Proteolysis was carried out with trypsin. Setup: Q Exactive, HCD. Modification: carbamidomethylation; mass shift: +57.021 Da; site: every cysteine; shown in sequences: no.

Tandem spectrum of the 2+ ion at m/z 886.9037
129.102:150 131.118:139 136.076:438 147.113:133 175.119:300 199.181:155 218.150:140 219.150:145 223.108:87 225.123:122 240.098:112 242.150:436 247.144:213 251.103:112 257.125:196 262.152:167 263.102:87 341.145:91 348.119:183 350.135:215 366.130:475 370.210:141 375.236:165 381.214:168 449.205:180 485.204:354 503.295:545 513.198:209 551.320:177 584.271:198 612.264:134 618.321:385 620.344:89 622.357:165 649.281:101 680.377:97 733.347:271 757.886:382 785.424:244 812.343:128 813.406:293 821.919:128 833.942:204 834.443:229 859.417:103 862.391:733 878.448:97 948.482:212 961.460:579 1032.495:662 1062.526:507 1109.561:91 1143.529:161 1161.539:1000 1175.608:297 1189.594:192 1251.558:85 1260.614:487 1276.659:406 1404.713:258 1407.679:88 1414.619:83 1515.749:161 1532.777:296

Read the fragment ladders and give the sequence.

Precursor neutral mass is 1771.793 Da (m/z 886.9037, charge state 2+).

y series, reading in from the C-terminus, initial value water plus a proton (19.018):
y1 175.119: +156.101 = R
y2 262.152: +87.033 = S
y3 375.236: +113.084 = L/I
y4 503.295: +128.059 = Q
y5 618.321: +115.026 = perhaps D
y6 733.347: +115.026 = D
y7 862.391: +129.044 = E
y8 961.460: +99.069 = V
y9 1032.495: +71.035 = A
y10 1161.539: +129.044 = E
y11 1260.614: +99.075 = V
y12 1407.679: +147.065 = F
Between the last y ion and the whole peptide (MH+): 365.12 = a gap, left open

b ions read from the N-terminal end; the starting point is a proton (1.007):
b2 251.103: +250.096 = a gap (could be S + Y, in either order)
b3 366.130: +115.027 = D
b4 513.198: +147.068 = F
b5 612.264: +99.066 = V
b7 812.343: +200.079 = a gap (could be A + E, in either order)

Sequence with mass gaps: [gap 250.096]DFVEAVED[gap 115.026]QLSR. Each L may be isoleucine.

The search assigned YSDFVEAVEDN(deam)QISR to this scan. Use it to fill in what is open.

The gap of 250.096 is YS, calculated 250.095.
The gap of 115.026 is N(deam), calculated 115.027.
Calculated mass 1771.790 Da; observed 1771.793 Da.

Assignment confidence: near certain
Assigned peaks: 175.119 y1 +R, 262.152 y2 +S, 375.236 y3 +I, 503.295 y4 +Q, 618.321 y5 +N(deam), 733.347 y6 +D, 862.391 y7 +E, 961.460 y8 +V, 1032.495 y9 +A, 1161.539 y10 +E, 1260.614 y11 +V, 1407.679 y12 +F, 251.103 b2 +YS, 366.130 b3 +D, 513.198 b4 +F, 612.264 b5 +V, 812.343 b7 +EA, 1143.529 y10-H2O, 348.119 b3-H2O, 223.108 a2, 485.204 a4, 584.271 a5, 219.150 internal FV-CO, 242.150 internal QI, 247.144 internal FV, 263.102 internal DF, 350.135 internal SDF, 449.205 internal SDFV, 136.076 imm Y